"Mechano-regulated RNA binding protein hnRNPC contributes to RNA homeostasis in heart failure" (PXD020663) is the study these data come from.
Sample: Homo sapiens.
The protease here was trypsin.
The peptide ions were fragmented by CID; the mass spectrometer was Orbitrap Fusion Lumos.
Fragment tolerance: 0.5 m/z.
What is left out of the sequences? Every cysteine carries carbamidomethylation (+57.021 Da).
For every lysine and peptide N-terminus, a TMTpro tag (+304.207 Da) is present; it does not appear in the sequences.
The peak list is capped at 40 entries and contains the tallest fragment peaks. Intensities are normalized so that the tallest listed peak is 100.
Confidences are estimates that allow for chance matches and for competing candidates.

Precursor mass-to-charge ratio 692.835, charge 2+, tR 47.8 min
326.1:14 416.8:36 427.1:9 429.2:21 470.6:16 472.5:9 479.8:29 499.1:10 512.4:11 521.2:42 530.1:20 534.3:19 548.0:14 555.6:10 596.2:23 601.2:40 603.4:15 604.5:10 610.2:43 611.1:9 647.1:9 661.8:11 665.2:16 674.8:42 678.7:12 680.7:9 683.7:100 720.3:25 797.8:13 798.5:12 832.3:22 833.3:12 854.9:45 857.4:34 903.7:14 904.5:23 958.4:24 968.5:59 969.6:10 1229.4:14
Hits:
1. QTWHTTCF - confident
Chemical formula: C56[13C]7H90N14[15N]2O17S | Calculated mass: 1383.6566 Da | Explained intensity: 37% | Bonds covered: 6 of 7 | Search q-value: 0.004 | Measured neutral mass: 1383.655 Da | Order not fixed by the main ion series: Q1-T2
Fragment assignments: 326.1 = y2, 427.1 = y3, 665.2 = y5, 534.3 = b2, 720.3 = b3, 857.4 = b4, 429.2 = b4^2, 958.4 = b5, 479.8 = b5^2, 610.2 = b7^2, 683.7 = prec-H2O^2